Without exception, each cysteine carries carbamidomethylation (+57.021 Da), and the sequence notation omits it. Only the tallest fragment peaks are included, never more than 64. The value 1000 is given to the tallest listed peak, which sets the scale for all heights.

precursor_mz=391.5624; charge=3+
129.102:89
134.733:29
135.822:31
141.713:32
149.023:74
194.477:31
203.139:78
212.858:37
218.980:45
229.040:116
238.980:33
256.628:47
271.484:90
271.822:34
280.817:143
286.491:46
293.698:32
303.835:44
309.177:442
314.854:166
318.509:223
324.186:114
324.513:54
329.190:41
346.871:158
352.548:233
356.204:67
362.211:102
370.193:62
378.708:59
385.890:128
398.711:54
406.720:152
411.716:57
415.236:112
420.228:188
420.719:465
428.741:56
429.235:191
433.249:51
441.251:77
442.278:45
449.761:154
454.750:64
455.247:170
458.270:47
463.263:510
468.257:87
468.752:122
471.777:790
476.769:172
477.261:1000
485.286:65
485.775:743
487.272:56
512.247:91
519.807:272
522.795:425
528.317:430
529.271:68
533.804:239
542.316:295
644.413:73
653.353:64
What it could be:
* KERDARTLLA [99%]
Calculated monoisotopic mass: 1171.6673 Da
Precursor mass error: -1.7 ppm
Intensity explained: 45%
Source protein: Nucleolin (NCL, P19338)
Order taken from the database: R3-D4, A5-R6
Fragment matches:
y2 203.139
y6 644.413
y8(2+) 458.270
y9(2+) 522.795
b4 529.271
b6(2+) 378.708
b7(2+) 429.235
b8(2+) 485.775
b9(2+) 542.316
y8-NH3(2+) 449.761
b4-NH3 512.247
b4-NH3(2+) 256.628
b6-NH3(2+) 370.193
b7-H2O(2+) 420.228
b7-NH3(2+) 420.719
b8-H2O(2+) 476.769
b8-NH3(2+) 477.261
b9-NH3(2+) 533.804
precursor-NH3(3+) 385.890
ART internal 329.190
ARTL internal 442.278

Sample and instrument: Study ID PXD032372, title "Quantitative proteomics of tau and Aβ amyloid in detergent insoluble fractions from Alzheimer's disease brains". The biological source of the sample is Homo sapiens. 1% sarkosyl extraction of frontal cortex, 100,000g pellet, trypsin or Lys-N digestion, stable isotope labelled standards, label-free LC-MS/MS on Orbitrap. Sample details: material: frontal cortex; clinical group: Alzheimer's disease. Protease: Lys-N. Tandem mass spectra were obtained on Orbitrap Eclipse by means of HCD fragmentation.